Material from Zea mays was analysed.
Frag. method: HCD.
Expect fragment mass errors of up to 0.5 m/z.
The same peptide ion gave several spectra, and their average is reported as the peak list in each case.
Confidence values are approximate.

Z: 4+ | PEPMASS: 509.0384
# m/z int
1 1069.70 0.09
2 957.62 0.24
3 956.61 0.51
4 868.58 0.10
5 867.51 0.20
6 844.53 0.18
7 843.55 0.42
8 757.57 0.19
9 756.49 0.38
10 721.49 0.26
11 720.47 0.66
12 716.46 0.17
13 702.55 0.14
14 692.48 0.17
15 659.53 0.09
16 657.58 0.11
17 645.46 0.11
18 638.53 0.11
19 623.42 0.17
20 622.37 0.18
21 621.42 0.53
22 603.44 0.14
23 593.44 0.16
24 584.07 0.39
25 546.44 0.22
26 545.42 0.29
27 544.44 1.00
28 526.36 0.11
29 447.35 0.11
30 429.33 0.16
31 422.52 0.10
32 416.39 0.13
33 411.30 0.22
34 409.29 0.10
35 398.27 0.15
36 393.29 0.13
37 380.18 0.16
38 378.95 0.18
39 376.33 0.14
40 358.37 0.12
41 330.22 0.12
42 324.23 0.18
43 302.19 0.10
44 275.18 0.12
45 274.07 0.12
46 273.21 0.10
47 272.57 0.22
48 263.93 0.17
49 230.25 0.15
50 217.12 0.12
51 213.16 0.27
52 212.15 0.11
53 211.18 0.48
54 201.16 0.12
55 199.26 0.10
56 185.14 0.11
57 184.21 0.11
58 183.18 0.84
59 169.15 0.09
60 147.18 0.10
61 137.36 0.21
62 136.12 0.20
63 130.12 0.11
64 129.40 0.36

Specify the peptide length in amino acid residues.
Residues: 18.

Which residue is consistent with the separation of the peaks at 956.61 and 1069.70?
gap=113.09; residue=leucine or isoleucine (L/I); residue mass=113.08

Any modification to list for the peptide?
No, none.

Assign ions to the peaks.
147.18: y1; 376.33: y3; 447.35: y4; 544.44: y5; 659.53: y6; 330.22: y6(2+); 756.49: y7; 378.95: y7(2+); 843.55: y8; 422.52: y8(2+); 956.61: y9; 1069.70: y10; 584.07: y11(2+); 657.58: y12(2+); 621.42: b5; 720.47: b6; 867.51: b7; 130.12: y1-NH3; 429.33: y4-H2O; 593.44: a5; 692.48: a6; 526.36: y5-H2O or y10-H2O(2+); 136.12: imm. Y; 545.42: y5+i; 622.37: b5+i; 721.49: b6+i; 757.57: y7+i; 844.53: y8+i; 868.58: b7+i; 957.62: y9+i

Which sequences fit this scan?
KYSEIVFPILSPDPATKK (confidence 0.99)

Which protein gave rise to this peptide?
Cytochrome f (petA, P46617), residues 157 to 174.

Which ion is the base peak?
The peak at m/z 544.44 is the ion y5, which here means the last 5 residues (PATKK), charge 1+.

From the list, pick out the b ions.
b5, b6 and b7.

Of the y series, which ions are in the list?
y1, y3, y4, y5, y6, y7, y8, y9, y10, y11 and y12.